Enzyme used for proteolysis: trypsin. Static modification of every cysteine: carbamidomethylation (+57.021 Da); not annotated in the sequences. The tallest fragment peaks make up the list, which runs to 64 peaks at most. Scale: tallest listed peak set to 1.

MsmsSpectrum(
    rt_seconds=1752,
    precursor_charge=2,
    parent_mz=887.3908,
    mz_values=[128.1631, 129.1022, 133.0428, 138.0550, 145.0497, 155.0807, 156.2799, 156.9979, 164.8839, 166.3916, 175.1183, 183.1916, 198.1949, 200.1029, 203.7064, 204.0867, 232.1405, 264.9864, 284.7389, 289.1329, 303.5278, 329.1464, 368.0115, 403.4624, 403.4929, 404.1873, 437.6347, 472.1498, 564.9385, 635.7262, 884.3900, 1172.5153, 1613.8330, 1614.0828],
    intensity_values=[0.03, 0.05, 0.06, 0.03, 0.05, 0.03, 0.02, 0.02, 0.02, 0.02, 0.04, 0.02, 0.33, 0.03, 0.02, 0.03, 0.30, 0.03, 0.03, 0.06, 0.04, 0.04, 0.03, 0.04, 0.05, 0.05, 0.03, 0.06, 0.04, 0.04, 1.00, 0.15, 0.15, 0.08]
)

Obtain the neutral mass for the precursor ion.
By the relation M = (m/z − 1.00728) × 2, M is 1772.767 Da.

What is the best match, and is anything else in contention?
* QAECICKPGYYGDGR: 99%

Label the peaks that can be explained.
175.12: y1, 232.14: y2, 404.19: y4, 884.39: y8, 1172.52: y10, 200.10: b2, 329.15: b3, 472.15: b4-NH3, 155.08: int(PG), 289.13: int(CK), 133.04: imm. C(cam)